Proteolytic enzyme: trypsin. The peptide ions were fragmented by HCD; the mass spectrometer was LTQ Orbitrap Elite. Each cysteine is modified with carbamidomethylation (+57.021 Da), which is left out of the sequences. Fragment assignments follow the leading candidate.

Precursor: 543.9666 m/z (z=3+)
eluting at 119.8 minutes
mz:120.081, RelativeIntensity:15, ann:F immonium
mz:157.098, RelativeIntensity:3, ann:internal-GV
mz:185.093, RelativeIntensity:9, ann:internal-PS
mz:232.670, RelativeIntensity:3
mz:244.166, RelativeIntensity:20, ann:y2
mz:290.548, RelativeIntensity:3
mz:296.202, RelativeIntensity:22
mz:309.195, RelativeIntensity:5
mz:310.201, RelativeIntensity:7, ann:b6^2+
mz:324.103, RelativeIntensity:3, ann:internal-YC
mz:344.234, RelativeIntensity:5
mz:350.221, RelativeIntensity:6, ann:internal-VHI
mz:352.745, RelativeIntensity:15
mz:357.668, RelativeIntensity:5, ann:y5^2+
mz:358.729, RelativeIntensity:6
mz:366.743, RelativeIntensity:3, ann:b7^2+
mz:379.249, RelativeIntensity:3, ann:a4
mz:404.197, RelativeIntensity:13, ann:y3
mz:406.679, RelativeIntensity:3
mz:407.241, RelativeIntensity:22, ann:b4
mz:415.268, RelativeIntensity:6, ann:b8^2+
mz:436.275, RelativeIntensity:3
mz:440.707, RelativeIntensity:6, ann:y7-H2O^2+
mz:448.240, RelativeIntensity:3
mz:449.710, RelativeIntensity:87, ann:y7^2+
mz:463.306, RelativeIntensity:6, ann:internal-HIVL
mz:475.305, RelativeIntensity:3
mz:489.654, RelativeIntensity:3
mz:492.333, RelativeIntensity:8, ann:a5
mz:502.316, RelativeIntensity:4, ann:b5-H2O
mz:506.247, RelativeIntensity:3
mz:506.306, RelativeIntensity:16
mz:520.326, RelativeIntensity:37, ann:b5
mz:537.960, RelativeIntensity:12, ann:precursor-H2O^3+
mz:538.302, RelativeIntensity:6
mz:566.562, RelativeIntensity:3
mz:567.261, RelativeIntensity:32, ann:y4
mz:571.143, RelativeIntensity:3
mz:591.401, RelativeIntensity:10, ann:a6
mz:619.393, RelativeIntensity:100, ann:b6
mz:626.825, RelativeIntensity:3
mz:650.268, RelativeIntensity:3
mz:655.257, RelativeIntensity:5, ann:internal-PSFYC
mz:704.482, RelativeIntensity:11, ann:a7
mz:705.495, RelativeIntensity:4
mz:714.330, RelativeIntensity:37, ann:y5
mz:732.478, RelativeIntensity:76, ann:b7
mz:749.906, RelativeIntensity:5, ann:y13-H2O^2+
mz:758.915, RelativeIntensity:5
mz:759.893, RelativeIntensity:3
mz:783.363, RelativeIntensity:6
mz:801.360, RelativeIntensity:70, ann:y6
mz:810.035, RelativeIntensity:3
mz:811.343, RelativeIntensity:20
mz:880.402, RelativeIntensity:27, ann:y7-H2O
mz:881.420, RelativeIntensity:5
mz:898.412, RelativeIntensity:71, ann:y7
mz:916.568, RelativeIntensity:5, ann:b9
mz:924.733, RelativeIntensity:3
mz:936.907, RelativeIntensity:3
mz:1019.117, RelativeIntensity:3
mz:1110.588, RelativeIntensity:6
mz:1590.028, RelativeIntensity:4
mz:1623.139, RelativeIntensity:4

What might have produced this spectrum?
IGVHIVLPSFYCPK, probability 99%